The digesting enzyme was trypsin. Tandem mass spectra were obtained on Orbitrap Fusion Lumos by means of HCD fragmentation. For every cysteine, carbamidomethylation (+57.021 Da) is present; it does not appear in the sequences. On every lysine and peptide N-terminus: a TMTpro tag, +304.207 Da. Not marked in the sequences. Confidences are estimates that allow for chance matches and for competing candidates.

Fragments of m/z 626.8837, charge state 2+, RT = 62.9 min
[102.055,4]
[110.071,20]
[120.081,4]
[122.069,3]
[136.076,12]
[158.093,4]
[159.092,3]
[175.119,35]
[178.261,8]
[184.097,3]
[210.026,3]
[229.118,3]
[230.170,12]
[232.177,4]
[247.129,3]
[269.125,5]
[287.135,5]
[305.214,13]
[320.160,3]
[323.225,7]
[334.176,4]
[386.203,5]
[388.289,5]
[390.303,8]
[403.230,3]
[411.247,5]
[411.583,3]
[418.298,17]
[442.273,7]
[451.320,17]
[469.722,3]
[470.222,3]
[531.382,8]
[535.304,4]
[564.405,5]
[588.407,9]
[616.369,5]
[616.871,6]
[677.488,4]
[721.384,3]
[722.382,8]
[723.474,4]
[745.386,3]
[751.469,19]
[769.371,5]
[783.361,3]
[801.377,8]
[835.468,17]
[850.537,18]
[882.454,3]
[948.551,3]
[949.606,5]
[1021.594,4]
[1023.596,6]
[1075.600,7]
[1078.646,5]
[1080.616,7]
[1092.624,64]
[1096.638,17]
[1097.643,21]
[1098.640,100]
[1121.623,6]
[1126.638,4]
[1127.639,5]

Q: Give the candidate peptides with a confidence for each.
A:
1. IIGYVVER, 99%

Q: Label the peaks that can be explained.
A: 175.119 is y1, 403.230 is y3, 722.382 is y6, 835.468 is y7, 418.298 is b1, 531.382 is b2, 588.407 is b3, 751.469 is b4, 850.537 is b5, 949.606 is b6, 1078.646 is b7, 158.093 is y1-NH3, 287.135 is y2-NH3, 386.203 is y3-NH3, 390.303 is a1, 723.474 is a4, 320.160 is internal GYV, 334.176 is internal IGY, 102.055 is imm(E), 136.076 is imm(Y), 305.214 is cleaved tag

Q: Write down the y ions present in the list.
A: y1, y3, y6 and y7.

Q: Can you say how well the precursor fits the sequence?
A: The calculated m/z equals 626.8829; accordingly, the error equals +1.3 ppm.

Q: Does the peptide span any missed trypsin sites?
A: The peptide contains none.